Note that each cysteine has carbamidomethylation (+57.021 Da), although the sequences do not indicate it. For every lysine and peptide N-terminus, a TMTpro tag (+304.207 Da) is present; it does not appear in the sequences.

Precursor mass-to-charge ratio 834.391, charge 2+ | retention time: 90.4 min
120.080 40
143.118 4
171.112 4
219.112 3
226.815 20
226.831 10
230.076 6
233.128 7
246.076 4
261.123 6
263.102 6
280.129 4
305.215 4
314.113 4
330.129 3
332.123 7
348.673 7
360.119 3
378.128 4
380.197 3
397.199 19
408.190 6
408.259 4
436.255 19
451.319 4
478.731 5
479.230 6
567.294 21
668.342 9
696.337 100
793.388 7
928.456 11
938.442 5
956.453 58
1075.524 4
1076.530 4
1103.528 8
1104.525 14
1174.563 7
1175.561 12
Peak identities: {"y2": 280.129, "b1": 436.255, "b2": 567.294, "b3": 696.337, "b4": 793.388, "b5": 956.453, "b6": 1103.528, "b7": 1174.563, "y2-NH3": 263.102, "y3-NH3": 378.128, "b5-H2O": 938.442, "a1": 408.259, "a3": 668.342, "a5": 928.456, "a6": 1075.524, "int. AV-CO": 143.118, "int. AV": 171.112, "int. FA": 219.112, "int. DN": 230.076, "int. PY-CO": 233.128, "int. PY": 261.123, "int. PYF": 408.190, "int. PYFA": 479.230, "Imm-F": 120.080, "intact tag": 305.215, "a6 isotope": 1076.530}
First choice: MMEPYFAVDNF
Reliability: 99%
Other contenders: none
Formula: C71[13C]7H111N13[15N]2O21S2
Explained intensity: 76%
Bond coverage: 8 of 10
Species: Bdellovibrio bacteriovorus
Neutral mass: 1666.767 Da

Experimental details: The analysed material came from Bdellovibrio bacteriovorus HD100. The sample: strain: HD100 and K-12 MG1655; material: cell pellet; genotype: wild type; medium: Ca/HEPES buffer. Proteins were proteolysed with trypsin. Tandem mass spectra were obtained on Orbitrap Fusion Lumos.